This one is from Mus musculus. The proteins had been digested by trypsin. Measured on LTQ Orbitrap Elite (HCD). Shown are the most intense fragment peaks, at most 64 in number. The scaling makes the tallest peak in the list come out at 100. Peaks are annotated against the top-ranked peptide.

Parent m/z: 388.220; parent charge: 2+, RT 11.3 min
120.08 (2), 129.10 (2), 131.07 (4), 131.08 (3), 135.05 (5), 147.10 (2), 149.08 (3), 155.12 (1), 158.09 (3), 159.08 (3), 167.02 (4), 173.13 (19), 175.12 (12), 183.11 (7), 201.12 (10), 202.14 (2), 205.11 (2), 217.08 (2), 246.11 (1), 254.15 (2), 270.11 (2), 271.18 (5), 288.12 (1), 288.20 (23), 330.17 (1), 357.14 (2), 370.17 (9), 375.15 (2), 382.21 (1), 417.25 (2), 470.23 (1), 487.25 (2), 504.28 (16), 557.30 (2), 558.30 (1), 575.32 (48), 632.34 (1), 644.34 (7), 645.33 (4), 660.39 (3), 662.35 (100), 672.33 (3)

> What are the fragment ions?
int(SA-CO) = 131.08 | y1-NH3 = 158.09 | int(SA) = 159.08 | a2 = 173.13 | y1 = 175.12 | b2-H2O = 183.11 | b2 = 201.12 | int(SE) = 217.08 | int(SAS) = 246.11 | b3-H2O = 254.15 | int(ASE-H2O) = 270.11 | y2-NH3 = 271.18 | int(ASE) = 288.12 | y2 = 288.20 | int(SEL) = 330.17 | int(SASE) = 375.15 | y3 = 417.25 | b5-H2O = 470.23 | y4-NH3 = 487.25 | y4 = 504.28 | y5-H2O = 557.30 | y5 = 575.32 | y6-H2O = 644.34 | y6 = 662.35

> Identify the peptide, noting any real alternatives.
ISASELR (0.99)

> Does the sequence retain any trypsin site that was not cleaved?
None.